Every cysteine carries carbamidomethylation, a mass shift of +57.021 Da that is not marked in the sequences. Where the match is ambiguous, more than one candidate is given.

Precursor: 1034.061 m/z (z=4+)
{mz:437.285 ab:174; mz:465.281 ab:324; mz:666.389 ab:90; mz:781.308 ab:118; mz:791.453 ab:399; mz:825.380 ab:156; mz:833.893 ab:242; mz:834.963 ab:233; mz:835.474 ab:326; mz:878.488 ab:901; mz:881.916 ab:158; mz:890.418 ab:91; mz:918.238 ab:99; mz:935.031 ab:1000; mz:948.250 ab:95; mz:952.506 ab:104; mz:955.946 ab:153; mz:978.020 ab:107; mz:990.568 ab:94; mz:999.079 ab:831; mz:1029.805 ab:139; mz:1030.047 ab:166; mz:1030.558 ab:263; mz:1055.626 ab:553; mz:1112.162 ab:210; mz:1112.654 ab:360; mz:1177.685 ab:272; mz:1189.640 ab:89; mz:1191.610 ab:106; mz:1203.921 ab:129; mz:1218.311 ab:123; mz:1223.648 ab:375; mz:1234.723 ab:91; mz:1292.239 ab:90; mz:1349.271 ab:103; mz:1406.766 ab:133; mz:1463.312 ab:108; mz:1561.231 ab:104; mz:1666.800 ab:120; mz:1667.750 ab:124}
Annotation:
791.453,y15++
834.963,y16++
878.488,y17++
935.031,y18++
999.079,y19++
666.389,y19+++
1055.626,y20++
1112.162,y21++
1177.685,y22++
1223.648,y34+++
465.281,b4
1666.800,b15
833.893,b15++
955.946,b17++
1189.640,b21++
990.568,y19-NH3++
825.380,b15-NH3++
881.916,b16-NH3++
437.285,a4
1029.805,prec-NH3++++
1030.047,prec-NH3++++ isotope
1112.654,y21++ isotope
Assignment: IITHPNFNGNTLDNDIMLIKLSSPATLNSRVATVSLPR (confidence 90%)
Mods: none | Chemical formula: C181H302N52O56S | Theoretical neutral mass: 4132.2103 Da | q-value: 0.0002 | Protein: Trypsin (P00761) | Organism: Sus scrofa | Precursor neutral mass: 4132.215 Da

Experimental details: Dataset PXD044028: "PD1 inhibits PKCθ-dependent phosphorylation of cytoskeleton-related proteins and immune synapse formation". The sample was prepared from Homo sapiens. The study asks which intracellular pathways PD1 engagement targets in primary human T cells, using phosphoproteomics and PKCθ co-immunoprecipitation. These runs are PKCθ immunoprecipitates from CD4 T cells triggered with TCR-stimulatory beads carrying PDL1 (PD1 triggering) or a control protein (TACI). Sample conditions: material: primary CD4 T cells; extract: anti-PKCθ immunoprecipitation. Peptides were produced with trypsin as the protease.